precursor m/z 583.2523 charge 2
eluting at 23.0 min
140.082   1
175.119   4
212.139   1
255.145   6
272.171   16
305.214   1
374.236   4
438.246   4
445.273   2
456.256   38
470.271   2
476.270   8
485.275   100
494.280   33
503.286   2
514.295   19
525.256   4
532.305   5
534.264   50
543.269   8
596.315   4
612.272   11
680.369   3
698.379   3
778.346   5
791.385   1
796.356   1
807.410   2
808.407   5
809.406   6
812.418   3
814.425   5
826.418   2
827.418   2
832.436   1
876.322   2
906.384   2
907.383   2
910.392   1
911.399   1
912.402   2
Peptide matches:
  [TMTpro]-S[Phospho]AS[Phospho]PSPR [85%]
  [TMTpro]-S[Phospho]ASPS[Phospho]PR [10%]
These differ only in where the modification sits.
Theoretical neutral mass: 1164.4902 Da
Precursor error: -0.1 ppm
Matched intensity: 37%
Bond coverage: 3 of 6
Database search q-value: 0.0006
Observed mass: 1164.490 Da
Residues whose order the peaks leave open: S1-S3, P4-S5
Annotated peaks, taking the likeliest candidate:
mz,ion
534.264,prec-H3PO4++
456.256,y4
272.171,y2
612.272,b3-H3PO4
255.145,y2-NH3
175.119,y1
596.315,y6-H3PO4
438.246,y4-H2O
445.273,b2-H3PO4
876.322,b5-H2O
796.356,b5-H3PO4
305.214,intact tag

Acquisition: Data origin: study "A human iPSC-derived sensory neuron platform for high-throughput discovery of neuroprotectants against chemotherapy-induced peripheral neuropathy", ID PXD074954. Organism: Homo sapiens. Enzyme used for proteolysis: trypsin. Mass spectrometer: Orbitrap Ascend. Fragmentation method: HCD.